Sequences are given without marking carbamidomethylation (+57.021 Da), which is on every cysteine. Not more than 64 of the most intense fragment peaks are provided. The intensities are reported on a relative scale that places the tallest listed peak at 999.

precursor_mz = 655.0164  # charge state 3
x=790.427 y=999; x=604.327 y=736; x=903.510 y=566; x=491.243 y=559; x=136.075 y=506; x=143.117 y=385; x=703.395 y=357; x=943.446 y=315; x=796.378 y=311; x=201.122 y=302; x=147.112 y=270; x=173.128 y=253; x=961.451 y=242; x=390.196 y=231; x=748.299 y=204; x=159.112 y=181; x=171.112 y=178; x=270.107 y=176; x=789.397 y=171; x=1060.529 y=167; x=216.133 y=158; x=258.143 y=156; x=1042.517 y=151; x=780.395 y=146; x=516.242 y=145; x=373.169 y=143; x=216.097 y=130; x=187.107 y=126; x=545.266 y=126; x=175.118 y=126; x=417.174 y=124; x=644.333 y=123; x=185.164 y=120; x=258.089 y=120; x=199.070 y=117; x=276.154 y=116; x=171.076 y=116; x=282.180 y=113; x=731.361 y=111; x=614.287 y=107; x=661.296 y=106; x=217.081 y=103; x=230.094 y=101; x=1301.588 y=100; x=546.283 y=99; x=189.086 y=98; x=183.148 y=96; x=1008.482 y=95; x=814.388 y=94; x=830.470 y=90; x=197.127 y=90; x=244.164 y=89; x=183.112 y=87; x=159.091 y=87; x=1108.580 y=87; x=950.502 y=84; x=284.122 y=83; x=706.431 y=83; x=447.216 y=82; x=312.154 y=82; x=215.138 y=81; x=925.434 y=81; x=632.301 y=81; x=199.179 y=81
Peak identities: y1 147.112, internal SV-CO 159.112, internal SL-CO 173.128, internal SL-H2O 183.112, internal SV 187.107, a2 189.086, internal LT-H2O 197.127, b2-H2O 199.070, internal SL 201.122, internal LT 215.138, internal TN 216.097, internal SK 216.133, b2 217.081, y2-H2O 258.143, internal PGD 270.107, y2 276.154, b3-H2O 312.154, y3-NH3 373.169, y3 390.196, internal PGDF 417.174, y4 491.243, internal PGDFV 516.242, y5 604.327, y6 703.395, y7 790.427, b8-H2O 796.378, b8 814.388, y8 903.510, b9-H2O 943.446, b9 961.451, b10-H2O 1042.517, b10 1060.529
Ranked matches:
* ESLSKPGDFVLSVLTNEK	99%
Monoisotopic mass: 1962.0310 Da
Explained intensity: 65%
Bonds covered: 11 of 17
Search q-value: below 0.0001
Organism: Sparus aurata
Precursor neutral mass: 1962.027 Da
Stretches of unproven order: E1-S2, L3-D8

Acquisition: Organism of origin: Sparus aurata. Recorded for this sample: material: skin mucus; treatment: hypoxia. The proteins underwent trypsin digestion. Source instrument: Q Exactive.